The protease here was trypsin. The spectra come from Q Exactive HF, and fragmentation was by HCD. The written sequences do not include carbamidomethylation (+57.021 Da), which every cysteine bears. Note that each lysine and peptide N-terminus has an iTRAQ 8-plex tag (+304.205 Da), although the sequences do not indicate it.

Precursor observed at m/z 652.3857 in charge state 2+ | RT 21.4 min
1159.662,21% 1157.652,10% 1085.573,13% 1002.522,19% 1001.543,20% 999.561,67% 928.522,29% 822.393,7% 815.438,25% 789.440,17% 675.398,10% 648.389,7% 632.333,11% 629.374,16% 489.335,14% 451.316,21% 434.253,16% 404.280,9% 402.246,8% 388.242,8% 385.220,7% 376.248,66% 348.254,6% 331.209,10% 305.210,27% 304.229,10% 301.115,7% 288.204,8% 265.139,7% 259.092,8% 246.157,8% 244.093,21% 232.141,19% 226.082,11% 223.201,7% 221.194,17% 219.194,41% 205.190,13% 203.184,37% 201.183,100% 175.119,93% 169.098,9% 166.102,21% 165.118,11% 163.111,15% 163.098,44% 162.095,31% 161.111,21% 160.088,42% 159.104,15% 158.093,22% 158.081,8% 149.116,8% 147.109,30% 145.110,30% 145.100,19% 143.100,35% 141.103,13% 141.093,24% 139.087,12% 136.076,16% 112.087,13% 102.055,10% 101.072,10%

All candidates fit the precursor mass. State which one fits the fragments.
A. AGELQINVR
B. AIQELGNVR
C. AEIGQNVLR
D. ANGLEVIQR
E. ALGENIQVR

The answer is E. In terms of matched b and y ions, the counts are 5 for A, 5 for B, 6 for C, 4 for D and 9 for E.

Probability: 99%
Assigned peaks: 101.072 (imm Q), 102.055 (imm E), 112.087 (imm R-NH3), 158.093 (y1-NH3), 175.119 (y1), 301.115 (int. GEN), 348.254 (a1), 376.248 (b1), 385.220 (y3-NH3), 402.246 (y3), 489.335 (b2), 629.374 (y5), 675.398 (b4), 789.440 (b5), 815.438 (y7), 928.522 (y8)